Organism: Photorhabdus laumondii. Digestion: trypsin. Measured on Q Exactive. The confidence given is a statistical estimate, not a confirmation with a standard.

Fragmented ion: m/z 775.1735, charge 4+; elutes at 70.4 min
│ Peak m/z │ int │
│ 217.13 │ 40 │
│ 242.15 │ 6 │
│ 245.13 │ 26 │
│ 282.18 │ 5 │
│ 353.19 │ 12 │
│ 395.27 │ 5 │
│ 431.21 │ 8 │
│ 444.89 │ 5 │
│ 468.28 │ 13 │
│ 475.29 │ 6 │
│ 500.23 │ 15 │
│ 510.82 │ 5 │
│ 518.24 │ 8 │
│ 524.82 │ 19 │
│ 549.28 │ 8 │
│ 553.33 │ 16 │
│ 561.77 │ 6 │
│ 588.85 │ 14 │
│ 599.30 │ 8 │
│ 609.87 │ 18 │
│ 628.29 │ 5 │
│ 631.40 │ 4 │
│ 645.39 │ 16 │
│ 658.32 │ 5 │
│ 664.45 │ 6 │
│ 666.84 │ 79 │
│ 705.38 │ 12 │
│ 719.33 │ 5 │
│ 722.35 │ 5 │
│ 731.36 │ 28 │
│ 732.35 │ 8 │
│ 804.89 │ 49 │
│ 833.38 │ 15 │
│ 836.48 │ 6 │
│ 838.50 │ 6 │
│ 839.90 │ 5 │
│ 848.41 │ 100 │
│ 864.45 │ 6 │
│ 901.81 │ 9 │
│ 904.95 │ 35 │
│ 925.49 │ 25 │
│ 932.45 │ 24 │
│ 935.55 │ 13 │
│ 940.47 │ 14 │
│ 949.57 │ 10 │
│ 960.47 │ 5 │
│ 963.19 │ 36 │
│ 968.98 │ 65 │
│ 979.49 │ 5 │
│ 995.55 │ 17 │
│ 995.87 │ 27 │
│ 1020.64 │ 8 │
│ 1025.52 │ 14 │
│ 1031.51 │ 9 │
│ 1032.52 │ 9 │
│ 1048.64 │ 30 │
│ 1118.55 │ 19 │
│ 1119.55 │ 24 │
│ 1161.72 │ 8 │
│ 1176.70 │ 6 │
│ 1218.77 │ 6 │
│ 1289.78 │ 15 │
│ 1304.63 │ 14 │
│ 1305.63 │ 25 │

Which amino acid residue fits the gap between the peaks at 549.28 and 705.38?
For a gap of 156.10, the match is arginine (R), with residue mass 156.10.

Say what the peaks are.
549.28	y4
705.38	y5 +R
353.19	y5²⁺
561.77	y10²⁺
666.84	y12²⁺ +PL
444.89	y12³⁺
731.36	y13²⁺ +E
804.89	y14²⁺ +F
848.41	y15²⁺ +S
904.95	y16²⁺ +L
940.47	y17²⁺ +A
968.98	y18²⁺ +G
1025.52	y19²⁺ +I
901.81	y25³⁺
925.49	y26³⁺ +A
963.19	y27³⁺ +L
395.27	b4
664.45	b6 +LR
949.57	b9 +PGM
475.29	b9²⁺
1048.64	b10 +V
524.82	b10²⁺
1161.72	b11 +I
609.87	b12²⁺ +G
1289.78	b13 +A
645.39	b13²⁺
960.47	y8-H2O
658.32	y12-NH3²⁺
722.35	y13-H2O²⁺
839.90	y15-NH3²⁺
1020.64	a10
242.15	int(IGA)
282.18	int(PLA)

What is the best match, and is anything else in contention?
LPLALRPGMVIGALSFEPLSGSADRPYNR
Match confidence: very strong

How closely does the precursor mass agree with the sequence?
Since the calculated m/z is 775.1708, the error works out to +3.4 ppm.